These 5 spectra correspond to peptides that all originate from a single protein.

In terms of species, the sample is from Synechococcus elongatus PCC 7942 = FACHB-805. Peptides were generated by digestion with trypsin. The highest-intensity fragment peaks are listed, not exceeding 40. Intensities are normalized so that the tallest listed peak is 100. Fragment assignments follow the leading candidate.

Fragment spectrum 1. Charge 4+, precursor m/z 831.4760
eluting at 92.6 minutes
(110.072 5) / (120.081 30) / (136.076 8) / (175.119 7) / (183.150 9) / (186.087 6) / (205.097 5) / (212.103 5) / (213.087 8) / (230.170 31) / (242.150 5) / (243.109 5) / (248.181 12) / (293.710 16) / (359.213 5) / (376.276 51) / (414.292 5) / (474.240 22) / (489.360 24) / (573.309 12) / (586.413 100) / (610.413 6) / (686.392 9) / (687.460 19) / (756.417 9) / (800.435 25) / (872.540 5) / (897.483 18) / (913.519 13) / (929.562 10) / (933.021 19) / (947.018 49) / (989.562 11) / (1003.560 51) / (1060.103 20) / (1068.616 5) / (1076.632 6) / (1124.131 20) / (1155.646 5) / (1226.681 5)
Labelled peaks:
| m/z | ion |
|---|---|
| 376.276 | y1 +K[+229.1629] |
| 489.360 | y2 +L |
| 586.413 | y3 +P |
| 293.710 | y3++ |
| 687.460 | y4 +T |
| 872.540 | y6 +GQ |
| 929.562 | y7 +G |
| 1076.632 | y8 +F |
| 359.213 | b1 +[+229.1629]-E |
| 474.240 | b2 +D |
| 573.309 | b3 +V |
| 686.392 | b4 +L |
| 800.435 | b5 +N |
| 913.519 | b6 +I |
| 1155.646 | b8 +LE |
| 1226.681 | b9 +A |
| 756.417 | b11++ +ER |
| 897.483 | b14++ +PQG |
| 947.018 | b15++ +V |
| 1003.560 | b16++ +I |
| 1060.103 | b17++ +I |
| 1124.131 | b18++ +Q |
| 186.087 | QG internal |
| 205.097 | FG internal |
| 242.150 | IQ internal |
| 243.109 | GGQ internal |
| 120.081 | Imm-F |
| 230.170 | cleaved tag |
ID: [+229.1629]-EDVLNILEAERPQGVIIQFGGQTPLK[+229.1629] (0.99)

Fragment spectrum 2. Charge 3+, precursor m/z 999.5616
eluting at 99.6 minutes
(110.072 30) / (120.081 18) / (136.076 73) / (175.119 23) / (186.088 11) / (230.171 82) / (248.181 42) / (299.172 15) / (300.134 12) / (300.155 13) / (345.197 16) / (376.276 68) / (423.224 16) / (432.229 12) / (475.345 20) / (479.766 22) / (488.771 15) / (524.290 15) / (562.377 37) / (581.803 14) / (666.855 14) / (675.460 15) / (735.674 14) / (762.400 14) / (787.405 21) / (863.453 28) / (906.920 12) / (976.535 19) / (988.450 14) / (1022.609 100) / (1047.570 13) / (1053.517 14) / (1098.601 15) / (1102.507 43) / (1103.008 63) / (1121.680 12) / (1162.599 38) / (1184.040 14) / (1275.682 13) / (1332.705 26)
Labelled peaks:
| m/z | ion |
|---|---|
| 376.276 | y1 +K[+229.1629] |
| 475.345 | y2 +V |
| 562.377 | y3 +S |
| 675.460 | y4 +L |
| 1022.609 | y7 +PSY |
| 1121.680 | y8 +V |
| 762.400 | b5 |
| 863.453 | b6 +T |
| 976.535 | b7 +L |
| 1047.570 | b8 +A |
| 1162.599 | b9 +D |
| 1275.682 | b10 +L |
| 1332.705 | b11 +G |
| 1098.601 | b9-CH4SO |
| 186.088 | GQ internal |
| 300.155 | LAD internal |
| 136.076 | Imm-Y |
| 230.171 | cleaved tag |
ID: [+229.1629]-LM[+15.9949]SGQTLADLGITSELVPSYLSVK[+229.1629] (0.99)

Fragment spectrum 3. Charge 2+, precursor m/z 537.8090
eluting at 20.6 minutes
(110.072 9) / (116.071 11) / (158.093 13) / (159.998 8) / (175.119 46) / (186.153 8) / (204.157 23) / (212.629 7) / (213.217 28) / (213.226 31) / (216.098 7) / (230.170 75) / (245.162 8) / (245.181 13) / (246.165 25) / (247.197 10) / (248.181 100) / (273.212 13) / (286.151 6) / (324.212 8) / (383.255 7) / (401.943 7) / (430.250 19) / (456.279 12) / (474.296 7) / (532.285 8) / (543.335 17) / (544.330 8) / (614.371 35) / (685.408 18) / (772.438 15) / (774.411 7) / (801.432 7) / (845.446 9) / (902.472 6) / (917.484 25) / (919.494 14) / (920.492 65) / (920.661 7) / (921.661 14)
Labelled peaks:
| m/z | ion |
|---|---|
| 175.119 | y1 +R |
| 532.285 | y5 |
| 774.411 | y7 +EL |
| 430.250 | b2 +[+229.1629]-AE |
| 543.335 | b3 +L |
| 614.371 | b4 +A |
| 685.408 | b5 +A |
| 772.438 | b6 +S |
| 158.093 | y1-NH3 |
| 286.151 | y2-NH3 |
| 273.212 | a1 |
| 230.170 | cleaved tag |
ID: [+229.1629]-AELAASQR (0.99)

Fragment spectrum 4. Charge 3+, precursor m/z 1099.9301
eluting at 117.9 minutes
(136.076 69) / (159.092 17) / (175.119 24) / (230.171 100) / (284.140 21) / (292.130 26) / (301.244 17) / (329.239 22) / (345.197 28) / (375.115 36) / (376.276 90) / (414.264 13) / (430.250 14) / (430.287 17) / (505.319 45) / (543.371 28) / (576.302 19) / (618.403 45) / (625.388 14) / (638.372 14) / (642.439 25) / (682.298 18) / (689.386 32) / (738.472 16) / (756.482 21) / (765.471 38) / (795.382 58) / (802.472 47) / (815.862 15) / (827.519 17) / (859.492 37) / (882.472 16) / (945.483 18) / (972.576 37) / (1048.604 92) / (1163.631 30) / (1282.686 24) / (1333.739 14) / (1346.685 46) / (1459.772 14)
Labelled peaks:
| m/z | ion |
|---|---|
| 376.276 | y1 +K[+229.1629] |
| 505.319 | y2 +E |
| 618.403 | y3 +L |
| 765.471 | y4 +F |
| 1048.604 | y6 +PW |
| 1163.631 | y7 +D |
| 1333.739 | y9 +GI |
| 576.302 | b3 +[+229.1629]-QAM[+15.9949] |
| 689.386 | b4 +L |
| 802.472 | b5 +L |
| 859.492 | b6 +G |
| 972.576 | b7 +L |
| 1346.685 | b11 |
| 1459.772 | b12 +I |
| 625.388 | b4-CH4SO |
| 738.472 | b5-CH4SO |
| 1282.686 | b11-CH4SO |
| 284.140 | PW internal |
| 292.130 | YQ internal |
| 375.115 | SDGD internal |
| 136.076 | Imm-Y |
| 159.092 | Imm-W |
| 230.171 | cleaved tag |
ID: [+229.1629]-QAM[+15.9949]LLGLSDGDIYQLTGIDPWFLEK[+229.1629] (0.90)

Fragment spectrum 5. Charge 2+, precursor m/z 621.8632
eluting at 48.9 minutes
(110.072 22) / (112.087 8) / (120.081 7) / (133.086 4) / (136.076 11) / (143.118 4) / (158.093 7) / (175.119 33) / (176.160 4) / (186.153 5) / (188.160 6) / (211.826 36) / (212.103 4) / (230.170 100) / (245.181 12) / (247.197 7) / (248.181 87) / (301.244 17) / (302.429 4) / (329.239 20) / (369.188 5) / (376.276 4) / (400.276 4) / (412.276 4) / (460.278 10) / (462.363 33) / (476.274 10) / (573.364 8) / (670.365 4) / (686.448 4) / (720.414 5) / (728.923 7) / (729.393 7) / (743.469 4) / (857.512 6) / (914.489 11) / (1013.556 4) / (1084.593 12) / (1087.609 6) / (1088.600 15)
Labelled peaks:
| m/z | ion |
|---|---|
| 175.119 | y1 +R |
| 670.365 | y7 |
| 914.489 | y9 +MI |
| 329.239 | b1 +[+229.1629]-V |
| 460.278 | b2 +M |
| 573.364 | b3 +I |
| 686.448 | b4 +L |
| 743.469 | b5 +G |
| 857.512 | b7 +GG |
| 158.093 | y1-NH3 |
| 369.188 | y3-NH3 |
| 301.244 | a1 |
| 212.103 | GGP internal |
| 112.087 | Imm-R-NH3 |
| 230.170 | cleaved tag |
ID: [+229.1629]-VMILGGGPNR (0.99)

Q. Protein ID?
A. Carbamoyl phosphate synthase large chain (carB, Q31QC6).

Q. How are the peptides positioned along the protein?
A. QAMLLGLSDGDIYQLTGIDPWFLEK (440-464), VMILGGGPNR (575-584), EDVLNILEAERPQGVIIQFGGQTPLK (637-662), LMSGQTLADLGITSELVPSYLSVK (891-914), AELAASQR (954-961).

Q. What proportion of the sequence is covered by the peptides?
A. Coverage: 93 of 1097 residues, 8%.